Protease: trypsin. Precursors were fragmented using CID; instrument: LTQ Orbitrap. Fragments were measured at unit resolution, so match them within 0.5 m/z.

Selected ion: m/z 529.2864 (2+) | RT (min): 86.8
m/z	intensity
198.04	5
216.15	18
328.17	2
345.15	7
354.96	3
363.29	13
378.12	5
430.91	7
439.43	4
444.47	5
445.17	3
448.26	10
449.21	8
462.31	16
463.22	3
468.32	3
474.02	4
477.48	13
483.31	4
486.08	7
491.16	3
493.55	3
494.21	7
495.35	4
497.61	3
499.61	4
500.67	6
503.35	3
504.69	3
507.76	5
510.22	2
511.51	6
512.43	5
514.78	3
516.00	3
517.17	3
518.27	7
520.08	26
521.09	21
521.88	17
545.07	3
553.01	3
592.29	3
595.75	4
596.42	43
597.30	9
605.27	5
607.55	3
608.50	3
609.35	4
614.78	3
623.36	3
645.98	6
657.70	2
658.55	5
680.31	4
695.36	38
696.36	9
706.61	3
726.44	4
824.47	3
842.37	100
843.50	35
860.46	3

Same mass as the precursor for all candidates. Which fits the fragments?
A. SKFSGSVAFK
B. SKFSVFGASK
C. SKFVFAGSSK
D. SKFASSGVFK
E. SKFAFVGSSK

Best fit: C

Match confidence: confident, 99%
Explained peaks: [(378.12, "y4"), (449.21, "y5"), (596.42, "y6"), (695.36, "y7"), (842.37, "y8"), (216.15, "b2"), (363.29, "b3"), (462.31, "b4"), (609.35, "b5"), (680.31, "b6"), (198.04, "b2-H2O"), (345.15, "b3-H2O"), (445.17, "b4-NH3"), (592.29, "b5-NH3"), (520.08, "precursor-H2O++"), (463.22, "b4 iso1"), (597.30, "y6 iso1"), (696.36, "y7 iso1"), (843.50, "y8 iso1")]